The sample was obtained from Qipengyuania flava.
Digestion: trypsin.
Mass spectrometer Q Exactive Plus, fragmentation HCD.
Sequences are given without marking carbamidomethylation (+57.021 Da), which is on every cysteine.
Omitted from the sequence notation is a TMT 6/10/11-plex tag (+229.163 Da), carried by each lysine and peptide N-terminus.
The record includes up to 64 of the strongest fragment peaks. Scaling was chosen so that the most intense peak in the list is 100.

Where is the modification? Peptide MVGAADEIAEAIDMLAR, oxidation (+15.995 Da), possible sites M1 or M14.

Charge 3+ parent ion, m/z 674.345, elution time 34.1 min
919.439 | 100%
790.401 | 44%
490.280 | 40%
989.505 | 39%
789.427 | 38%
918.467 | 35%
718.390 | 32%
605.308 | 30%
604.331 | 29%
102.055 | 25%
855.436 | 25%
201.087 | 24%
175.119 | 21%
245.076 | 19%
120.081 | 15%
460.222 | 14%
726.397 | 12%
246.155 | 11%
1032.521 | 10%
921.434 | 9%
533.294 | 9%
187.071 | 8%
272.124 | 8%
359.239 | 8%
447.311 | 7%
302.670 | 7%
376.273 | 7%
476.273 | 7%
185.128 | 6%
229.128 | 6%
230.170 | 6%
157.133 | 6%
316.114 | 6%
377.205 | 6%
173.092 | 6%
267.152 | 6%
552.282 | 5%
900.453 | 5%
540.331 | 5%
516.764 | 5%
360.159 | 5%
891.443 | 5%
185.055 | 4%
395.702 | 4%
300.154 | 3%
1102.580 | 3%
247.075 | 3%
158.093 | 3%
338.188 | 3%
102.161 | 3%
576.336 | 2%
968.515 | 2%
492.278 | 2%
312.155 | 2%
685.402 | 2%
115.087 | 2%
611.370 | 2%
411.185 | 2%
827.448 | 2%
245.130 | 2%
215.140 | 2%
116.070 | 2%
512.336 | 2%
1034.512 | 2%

The site turns out to be M1: M[+15.9949]VGAADEIAEAIDMLAR. y4 at 490.280, b6 at 790.401 and b7 at 919.439: consistent with M1, not with M14.

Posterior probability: 99%
Annotated peaks: {"immonium E": 102.06, "internal-IA-CO": 157.13, "y1-NH3": 158.09, "internal-AE-CO": 173.09, "y1": 175.12, "internal-IA": 185.13, "internal-AD": 187.07, "internal-AE": 201.09, "y2-NH3": 229.13, "cleaved tag": 230.17, "internal-DE": 245.08, "internal-ML": 245.13, "y2": 246.16, "internal-DM": 247.08, "internal-AEA": 272.12, "internal-AID": 300.15, "internal-ADE": 316.11, "y3": 359.24, "internal-IDM": 360.16, "b1": 377.21, "b2": 476.27, "y4": 490.28, "b3": 533.29, "b4-CH4SO": 540.33, "a4": 576.34, "b4": 604.33, "y5": 605.31, "b5-CH4SO": 611.37, "y6": 718.39, "b6-CH4SO": 726.40, "y7": 789.43, "b6": 790.40, "b7-CH4SO": 855.44, "a7": 891.44, "y8-H2O": 900.45, "y8": 918.47, "b7": 919.44, "y9": 989.51, "b8": 1032.52, "y10": 1102.58}